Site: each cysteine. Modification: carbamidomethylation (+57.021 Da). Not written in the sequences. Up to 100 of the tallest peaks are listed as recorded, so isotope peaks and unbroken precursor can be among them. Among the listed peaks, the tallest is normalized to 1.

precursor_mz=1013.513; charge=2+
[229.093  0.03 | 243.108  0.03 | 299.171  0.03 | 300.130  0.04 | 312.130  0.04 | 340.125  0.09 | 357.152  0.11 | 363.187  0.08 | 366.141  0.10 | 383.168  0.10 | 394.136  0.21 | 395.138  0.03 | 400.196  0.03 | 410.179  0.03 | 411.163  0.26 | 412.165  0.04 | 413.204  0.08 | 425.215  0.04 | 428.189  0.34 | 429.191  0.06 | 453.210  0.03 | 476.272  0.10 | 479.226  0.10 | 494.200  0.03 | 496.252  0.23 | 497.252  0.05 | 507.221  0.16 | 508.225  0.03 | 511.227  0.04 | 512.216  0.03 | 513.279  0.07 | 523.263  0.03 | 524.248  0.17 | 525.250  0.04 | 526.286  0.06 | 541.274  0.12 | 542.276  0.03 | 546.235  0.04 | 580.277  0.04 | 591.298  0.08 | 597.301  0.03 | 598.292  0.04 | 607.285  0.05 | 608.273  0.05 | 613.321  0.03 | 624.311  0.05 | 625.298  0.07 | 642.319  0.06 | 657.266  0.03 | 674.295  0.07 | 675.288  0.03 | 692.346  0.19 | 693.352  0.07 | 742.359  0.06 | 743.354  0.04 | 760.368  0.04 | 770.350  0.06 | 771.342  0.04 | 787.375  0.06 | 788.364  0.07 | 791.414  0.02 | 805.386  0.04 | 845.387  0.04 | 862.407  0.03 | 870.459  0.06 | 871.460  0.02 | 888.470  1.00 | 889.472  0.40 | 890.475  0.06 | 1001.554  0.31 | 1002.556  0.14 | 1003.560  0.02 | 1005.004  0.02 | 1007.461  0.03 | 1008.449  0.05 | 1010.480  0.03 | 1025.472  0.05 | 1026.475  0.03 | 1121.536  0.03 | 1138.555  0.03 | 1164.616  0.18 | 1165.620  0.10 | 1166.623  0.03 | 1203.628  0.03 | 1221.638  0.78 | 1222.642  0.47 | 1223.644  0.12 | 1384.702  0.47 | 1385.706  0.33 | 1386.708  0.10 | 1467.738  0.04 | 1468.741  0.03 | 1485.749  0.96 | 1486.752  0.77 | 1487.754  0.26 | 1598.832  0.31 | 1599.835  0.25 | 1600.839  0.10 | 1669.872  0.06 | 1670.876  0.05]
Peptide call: AGNNAITYGYLPVTDLSQ(+0.98)K (99%)
Intensity explained: 85%
Cleavages seen: 14 of 18
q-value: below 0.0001
Source protein: Periplasmic oligopeptide-binding protein (oppA, A0A0D8FXN5)
Protein positions: 314-332
Order not shown by the fragments: A1-N3, S17-K19
Fragment assignments: 229.093 is internal NN, 243.108 is b3, 299.171 is internal NAI, 300.130 is internal NNA, 340.125 is b4-NH3, 357.152 is b4, 363.187 is y3, 400.196 is a5, 410.179 is b5-H2O, 411.163 is b5-NH3, 412.165 is b5-NH3 13C, 413.204 is internal PVTD, 428.189 is b5, 429.191 is b5 13C, 476.272 is y4, 513.279 is a6, 523.263 is b6-H2O, 524.248 is b6-NH3, 525.250 is b6-NH3 13C, 526.286 is internal PVTDL, 541.274 is b6, 542.276 is b6 13C, 591.298 is y5, 613.321 is internal PVTDLS, 624.311 is b7-H2O, 625.298 is b7-NH3, 642.319 is b7, 692.346 is y6, 693.352 is y6 13C, 787.375 is b8-H2O, 788.364 is b8-NH3, 791.414 is y7, 805.386 is b8, 845.387 is b9-NH3, 862.407 is b9, 870.459 is y8-H2O, 871.460 is y8-H2O 13C, 888.470 is y8, 889.472 is y8 13C, 890.475 is y8 13C2, 1001.554 is y9, 1002.556 is y9 13C, 1003.560 is y9 13C2, 1005.004 is parent-NH3²⁺, 1007.461 is b10-H2O, 1008.449 is b10-NH3, 1025.472 is b10, 1026.475 is b10 13C, 1121.536 is b11-NH3, 1138.555 is b11, 1164.616 is y10, 1165.620 is y10 13C, 1166.623 is y10 13C2, 1203.628 is y11-H2O, 1221.638 is y11, 1222.642 is y11 13C, 1223.644 is y11 13C2, 1384.702 is y12, 1385.706 is y12 13C, 1386.708 is y12 13C2, 1467.738 is y13-H2O, 1468.741 is y13-H2O 13C, 1485.749 is y13, 1486.752 is y13 13C, 1487.754 is y13 13C2, 1598.832 is y14, 1599.835 is y14 13C, 1600.839 is y14 13C2, 1669.872 is y15, 1670.876 is y15 13C

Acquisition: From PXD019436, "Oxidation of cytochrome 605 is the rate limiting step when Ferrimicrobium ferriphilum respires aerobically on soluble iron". Sample origin: Ferrimicrobium acidiphilum DSM 19497. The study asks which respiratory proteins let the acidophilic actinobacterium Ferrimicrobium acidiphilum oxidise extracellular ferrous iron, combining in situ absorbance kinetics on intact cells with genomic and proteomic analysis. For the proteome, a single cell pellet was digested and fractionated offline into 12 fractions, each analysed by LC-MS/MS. The sample: strain: DSM 19497; material: cells. The digesting enzyme was trypsin. Fragmentation was carried out by HCD, with Orbitrap Fusion as the instrument.